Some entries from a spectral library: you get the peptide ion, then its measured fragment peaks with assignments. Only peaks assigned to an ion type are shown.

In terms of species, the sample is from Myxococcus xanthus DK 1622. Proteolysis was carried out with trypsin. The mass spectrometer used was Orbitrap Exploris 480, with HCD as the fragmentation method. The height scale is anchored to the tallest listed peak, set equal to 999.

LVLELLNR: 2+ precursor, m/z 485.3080
272.14 25 y2-NH3
289.16 46 y2
326.24 30 b3
342.20 15 int. VLE
356.22 29 int. LEL
379.23 21 y6(2+)
385.22 14 y3-NH3
402.25 97 y3
455.28 20 b4
515.33 273 y4
626.37 24 y5-H2O
644.37 319 y5
740.44 19 y6-NH3
757.46 999 y6
856.53 96 y7
Confidence: secure, 99%